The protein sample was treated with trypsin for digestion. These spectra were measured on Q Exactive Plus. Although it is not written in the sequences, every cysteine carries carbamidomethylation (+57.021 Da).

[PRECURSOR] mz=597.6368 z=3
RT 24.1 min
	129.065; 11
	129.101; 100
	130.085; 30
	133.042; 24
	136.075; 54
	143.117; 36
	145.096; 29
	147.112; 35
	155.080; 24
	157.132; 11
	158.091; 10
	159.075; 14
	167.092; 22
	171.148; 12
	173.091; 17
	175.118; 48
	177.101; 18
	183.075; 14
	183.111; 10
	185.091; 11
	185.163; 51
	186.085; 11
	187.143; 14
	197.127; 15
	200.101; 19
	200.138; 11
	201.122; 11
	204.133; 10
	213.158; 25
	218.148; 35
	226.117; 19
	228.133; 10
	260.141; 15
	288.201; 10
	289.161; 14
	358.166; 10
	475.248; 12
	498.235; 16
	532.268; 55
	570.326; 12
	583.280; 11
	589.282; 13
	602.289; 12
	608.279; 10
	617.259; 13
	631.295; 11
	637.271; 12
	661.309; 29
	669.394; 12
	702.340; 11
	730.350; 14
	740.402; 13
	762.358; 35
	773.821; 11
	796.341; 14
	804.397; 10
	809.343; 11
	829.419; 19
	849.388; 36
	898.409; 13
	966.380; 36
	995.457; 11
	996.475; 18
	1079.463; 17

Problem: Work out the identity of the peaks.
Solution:
129.101,y1-H2O+
532.268,y6+
185.163,a2+
849.388,y9+
147.112,y1+
762.358,y8+
218.148,y2+
130.085,y1-NH3+
661.309,y7+
213.158,b2+
133.042,imm C(cam)
829.419,b7+
570.326,b5+
602.289,y12-H2O++
669.394,b6+
475.248,y5+
200.138,y2-H2O+
186.085,internal GGA
201.122,y2-NH3+
358.166,internal NKD

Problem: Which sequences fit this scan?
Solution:
  VLNKDVCLSTEGGAEAK (99%)

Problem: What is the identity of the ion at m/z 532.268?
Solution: At m/z 532.268 the ion is y6+, which denotes the last 6 residues (GGAEAK), charge 1+.

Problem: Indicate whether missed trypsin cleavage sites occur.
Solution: The chain stayed uncut after K4, which makes 1.

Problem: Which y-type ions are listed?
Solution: y1, y2, y5, y6, y7, y8 and y9.

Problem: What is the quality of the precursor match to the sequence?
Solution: m/z (calc) = 597.6366; error = +0.3 ppm.